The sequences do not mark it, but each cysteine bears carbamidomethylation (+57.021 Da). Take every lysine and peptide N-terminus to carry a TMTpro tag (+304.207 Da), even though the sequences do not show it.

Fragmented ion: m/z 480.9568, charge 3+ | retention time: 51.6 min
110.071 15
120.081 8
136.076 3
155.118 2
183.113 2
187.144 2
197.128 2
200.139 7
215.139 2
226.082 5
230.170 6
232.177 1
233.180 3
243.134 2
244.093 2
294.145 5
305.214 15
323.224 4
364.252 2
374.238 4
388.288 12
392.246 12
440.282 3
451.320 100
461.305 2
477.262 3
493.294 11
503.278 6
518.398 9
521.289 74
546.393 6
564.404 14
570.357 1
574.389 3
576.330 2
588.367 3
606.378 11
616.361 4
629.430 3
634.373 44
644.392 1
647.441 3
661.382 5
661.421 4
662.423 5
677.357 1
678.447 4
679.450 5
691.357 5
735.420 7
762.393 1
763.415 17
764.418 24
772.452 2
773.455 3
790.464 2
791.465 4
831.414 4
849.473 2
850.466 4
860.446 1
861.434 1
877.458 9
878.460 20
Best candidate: SELENIK (medium); alternatively SEIENIK (very low)
The I/L forms fit the peaks equally well.
Neutral mass: 1439.849 Da
Peak identities, taking the likeliest candidate: y1 = 451.32, b2 = 521.29, b3 = 634.37, b4 = 763.42, cleaved tag = 305.21, y2 = 564.40, b1 = 392.25, a3 = 606.38, a2 = 493.29, b5 = 877.46, a4 = 735.42, y2-H2O = 546.39, b2-H2O = 503.28, int. EN-H2O = 226.08, y3 = 678.45, b3-H2O = 616.36, y3-NH3 = 661.42, y4-NH3 = 790.46, int. EN = 244.09, int. EL = 243.13, a1 = 364.25, int. EL-CO = 215.14

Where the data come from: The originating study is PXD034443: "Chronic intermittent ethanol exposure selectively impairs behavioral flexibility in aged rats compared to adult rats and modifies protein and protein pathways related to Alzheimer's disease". Source organism: Rattus norvegicus. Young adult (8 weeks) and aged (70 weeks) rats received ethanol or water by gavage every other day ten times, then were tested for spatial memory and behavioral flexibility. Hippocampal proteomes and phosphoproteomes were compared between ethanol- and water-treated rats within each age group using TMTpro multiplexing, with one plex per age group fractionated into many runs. Sample details: material: hippocampus; time: young adult (8 weeks old at start); tmt mix: ethanol gavage and water gavage rats; fraction: 21. Proteins were subjected to digestion with trypsin. The instrument was Q Exactive HF.